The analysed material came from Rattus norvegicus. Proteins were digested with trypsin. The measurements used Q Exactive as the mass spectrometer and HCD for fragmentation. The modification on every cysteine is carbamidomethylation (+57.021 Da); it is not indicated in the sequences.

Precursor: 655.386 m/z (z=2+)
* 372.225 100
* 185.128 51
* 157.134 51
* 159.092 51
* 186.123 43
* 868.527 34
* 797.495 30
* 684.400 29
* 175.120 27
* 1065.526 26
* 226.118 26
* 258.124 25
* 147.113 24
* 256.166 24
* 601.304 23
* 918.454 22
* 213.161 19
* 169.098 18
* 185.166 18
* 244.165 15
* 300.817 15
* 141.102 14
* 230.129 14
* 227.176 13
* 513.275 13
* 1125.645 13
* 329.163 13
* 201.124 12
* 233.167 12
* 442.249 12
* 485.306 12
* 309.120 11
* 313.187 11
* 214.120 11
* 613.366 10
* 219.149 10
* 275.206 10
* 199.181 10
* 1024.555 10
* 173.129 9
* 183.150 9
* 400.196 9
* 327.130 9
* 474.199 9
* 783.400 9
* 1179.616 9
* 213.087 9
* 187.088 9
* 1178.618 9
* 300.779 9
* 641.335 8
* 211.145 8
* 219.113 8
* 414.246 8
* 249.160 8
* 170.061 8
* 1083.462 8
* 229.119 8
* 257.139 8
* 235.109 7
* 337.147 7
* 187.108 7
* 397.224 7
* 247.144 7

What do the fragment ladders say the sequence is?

The precursor, m/z 655.386 with charge state 2+, has neutral mass 1308.757 Da.

Start at 19.018 (water plus a proton) and follow the y series from the C-terminus:
y1 147.113: +128.095 = K
y3 372.225: +225.112 = a gap consistent with P + Q
y4 485.306: +113.081 = L/I
y5 613.366: +128.060 = Q
y6 684.400: +71.034 = A
y7 797.495: +113.095 = L/I
y8 868.527: +71.032 = A
y10 1125.645: +257.118 = a gap consistent with A + W, or E + K, or E + Q
From the last y ion to the whole peptide (MH+): 184.12 = a gap consistent with A + L/I

b series, read from the N-terminus, starting from a proton (1.007):
b2 185.128: +184.121 = a gap consistent with A + L/I
b3 256.166: +71.038 = A
b4 442.249: +186.083 = W
b5 513.275: +71.026 = A

Together the steps give <gap 184.121>AWALAQL<gap 225.112>K, with each open stretch written as its mass. Read L as L or I.

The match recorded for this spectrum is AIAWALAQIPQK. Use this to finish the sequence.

AI accounts for the 184.121 gap (calc. 184.121).
PQ accounts for the 225.112 gap (calc. 225.111).
Total: 1308.755 Da calculated, 1308.757 Da from the precursor.

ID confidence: secure
Peak assignments:
147.113,y1
157.134,a2
159.092,immonium W
183.150,internal IP-28
185.128,b2
211.145,internal IP
226.118,internal PQ
230.129,internal AW-28
256.166,b3
258.124,internal AW
313.187,internal LAQ
329.163,internal AWA
372.225,y3
442.249,b4
485.306,y4
513.275,b5
613.366,y5
684.400,y6
797.495,y7
868.527,y8
1125.645,y10